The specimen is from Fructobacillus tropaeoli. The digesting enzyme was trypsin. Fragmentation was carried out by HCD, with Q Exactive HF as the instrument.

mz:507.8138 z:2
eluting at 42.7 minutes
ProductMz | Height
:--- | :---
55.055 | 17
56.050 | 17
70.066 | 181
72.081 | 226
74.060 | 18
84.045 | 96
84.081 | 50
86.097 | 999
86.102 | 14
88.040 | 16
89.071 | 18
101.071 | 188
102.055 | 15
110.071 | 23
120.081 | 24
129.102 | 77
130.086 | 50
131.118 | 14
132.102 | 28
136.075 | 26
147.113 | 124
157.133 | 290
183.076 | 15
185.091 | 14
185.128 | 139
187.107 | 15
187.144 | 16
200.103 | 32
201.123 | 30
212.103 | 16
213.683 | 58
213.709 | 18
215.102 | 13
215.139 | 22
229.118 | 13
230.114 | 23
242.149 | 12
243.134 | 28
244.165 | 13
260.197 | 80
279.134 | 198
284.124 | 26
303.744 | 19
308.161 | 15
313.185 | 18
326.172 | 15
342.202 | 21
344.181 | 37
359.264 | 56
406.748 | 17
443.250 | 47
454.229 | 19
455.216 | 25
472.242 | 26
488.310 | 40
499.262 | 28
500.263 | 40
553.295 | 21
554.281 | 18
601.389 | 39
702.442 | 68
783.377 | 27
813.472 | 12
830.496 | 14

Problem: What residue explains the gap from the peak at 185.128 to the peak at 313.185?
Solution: Gap: 128.057 | Match: glutamine (Q) | Residue mass: 128.059

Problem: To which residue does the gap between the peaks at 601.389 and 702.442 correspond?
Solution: The interval measures 101.053 and matches threonine (T), residue mass 101.048.

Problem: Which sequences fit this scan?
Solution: LAQTLEVIK
Reliability: secure, 99%

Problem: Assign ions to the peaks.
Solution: 147.113 y1 +K, 260.197 y2 +I, 359.264 y3 +V, 488.310 y4 +E, 601.389 y5 +L, 702.442 y6 +T, 830.496 y7 +Q, 185.128 b2 +LA, 313.185 b3 +Q, 129.102 y1-18, 130.086 y1-17, 813.472 y7-17, 406.748 y7-18(2+), 157.133 a2, 187.144 int TL-28, 200.103 int AQ, 201.123 int EV-28, 212.103 int QT-18, 215.139 int TL, 229.118 int EV, 230.114 int QT, 243.134 int LE, 326.172 int TLE-18, 342.202 int LEV, 344.181 int TLE, 443.250 int TLEV, 472.242 int QTLE, 72.081 V immonium, 74.060 T immonium, 84.045 E-18 immonium, 84.081 K-17 immonium, 86.097 L/I immonium, 101.071 Q immonium, 102.055 E immonium